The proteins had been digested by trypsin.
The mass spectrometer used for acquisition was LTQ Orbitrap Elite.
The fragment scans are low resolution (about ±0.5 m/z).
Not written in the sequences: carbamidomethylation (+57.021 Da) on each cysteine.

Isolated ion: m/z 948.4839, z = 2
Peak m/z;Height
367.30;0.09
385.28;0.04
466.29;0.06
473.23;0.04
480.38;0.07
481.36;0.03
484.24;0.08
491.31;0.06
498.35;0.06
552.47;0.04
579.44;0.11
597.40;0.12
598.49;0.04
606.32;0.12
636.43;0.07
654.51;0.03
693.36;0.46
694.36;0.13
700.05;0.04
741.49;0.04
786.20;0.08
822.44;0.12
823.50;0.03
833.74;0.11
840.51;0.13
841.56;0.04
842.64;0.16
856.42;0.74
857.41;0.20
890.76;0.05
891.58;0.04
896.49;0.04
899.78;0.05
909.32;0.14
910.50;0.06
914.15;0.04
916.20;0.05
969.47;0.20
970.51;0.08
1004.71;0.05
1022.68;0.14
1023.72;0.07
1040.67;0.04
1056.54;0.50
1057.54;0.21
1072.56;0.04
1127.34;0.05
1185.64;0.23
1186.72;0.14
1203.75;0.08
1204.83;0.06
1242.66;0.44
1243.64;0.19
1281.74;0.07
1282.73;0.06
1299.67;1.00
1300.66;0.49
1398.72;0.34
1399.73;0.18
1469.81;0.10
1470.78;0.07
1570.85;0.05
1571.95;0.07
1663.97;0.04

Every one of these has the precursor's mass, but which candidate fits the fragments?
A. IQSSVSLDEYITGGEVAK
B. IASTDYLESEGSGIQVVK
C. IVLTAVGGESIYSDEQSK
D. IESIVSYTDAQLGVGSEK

C

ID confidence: confident
Peaks accounted for: {"y_4-18": 473.23, "b_5-18": 480.38, "y_4": 491.31, "b_5": 498.35, "b_6-18": 579.44, "b_6": 597.40, "b_6 M+1": 598.49, "y_5": 606.32, "b_7-18": 636.43, "b_7": 654.51, "y_6": 693.36, "y_6 M+1": 694.36, "y_13^2": 700.05, "b_9-18": 822.44, "b_9-18 M+1": 823.50, "b_9": 840.51, "b_9 M+1": 841.56, "y_16^2": 842.64, "y_7": 856.42, "y_7 M+1": 857.41, "y_8": 969.47, "y_8 M+1": 970.51, "b_11-18": 1022.68, "b_11-18 M+1": 1023.72, "b_11": 1040.67, "y_9": 1056.54, "y_9 M+1": 1057.54, "y_10": 1185.64, "y_10 M+1": 1186.72, "b_12": 1203.75, "b_12 M+1": 1204.83, "y_11": 1242.66, "y_11 M+1": 1243.64, "y_12-18": 1281.74, "y_12-18 M+1": 1282.73, "y_12": 1299.67, "y_12 M+1": 1300.66, "y_13": 1398.72, "y_13 M+1": 1399.73, "y_14": 1469.81, "y_14 M+1": 1470.78, "y_15": 1570.85}